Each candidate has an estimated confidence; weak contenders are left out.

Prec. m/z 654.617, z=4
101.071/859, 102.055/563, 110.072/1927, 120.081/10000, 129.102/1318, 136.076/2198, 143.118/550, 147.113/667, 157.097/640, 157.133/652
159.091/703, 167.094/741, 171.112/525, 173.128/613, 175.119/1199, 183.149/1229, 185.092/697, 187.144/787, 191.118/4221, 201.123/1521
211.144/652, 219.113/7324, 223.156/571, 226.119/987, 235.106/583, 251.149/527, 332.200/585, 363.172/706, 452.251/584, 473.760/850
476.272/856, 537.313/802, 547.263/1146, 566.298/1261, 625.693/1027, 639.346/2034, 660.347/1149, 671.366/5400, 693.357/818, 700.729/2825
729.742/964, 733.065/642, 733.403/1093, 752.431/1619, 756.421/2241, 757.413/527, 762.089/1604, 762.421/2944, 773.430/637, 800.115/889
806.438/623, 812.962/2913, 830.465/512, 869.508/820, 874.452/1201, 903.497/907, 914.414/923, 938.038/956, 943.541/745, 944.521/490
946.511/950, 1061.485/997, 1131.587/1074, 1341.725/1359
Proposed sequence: FALPSPQHILGLPIGQH(+57.02)IYLSTR
Estimated probability: 90%
Mods: carbamidomethylation on H17 | Chemical formula: C122H191N33O31 | Intensity explained: 78% | Bond coverage: 14 of 22 | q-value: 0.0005 | Protein: NADH-cytochrome b5 reductase 3 (Cyb5r3, Q9DCN2) | Residues: 62-84 | Organism: Mus musculus
Fragment matches: y1 (175.12), y5 (639.35), y6 (752.43), y7 (946.51), y7^2 (473.76), y9 (1131.59), y9^2 (566.30), y11 (1341.73), y11^2 (671.37), y13^2 (756.42), y14^2 (812.96), y15^2 (869.51), y16^2 (938.04), y16^3 (625.69), y18^3 (700.73), y19^3 (729.74), y20^3 (762.09), b2 (219.11), b3 (332.20), a2 (191.12), internal LG-28 (143.12), internal PS-28 (157.10), internal LG (171.11), internal LS-28 (173.13), internal LP-28 (183.15), internal PS (185.09), internal LS (201.12), internal LP (211.14), internal HI-28 (223.16), internal PQ (226.12), internal HI (251.15), internal PSPQH (547.26), internal PSPQHI (660.35), imm(Q) (101.07), imm(H) (110.07), imm(F) (120.08), imm(Y) (136.08), y20^3 M+1 (762.42)

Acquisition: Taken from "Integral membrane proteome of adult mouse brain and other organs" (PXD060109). Taxonomy: Mus musculus. Sample details: genotype: wild type; material: lung; extract: integral membrane fraction (carbonate-extracted); time: adult. Proteolysis was carried out with trypsin.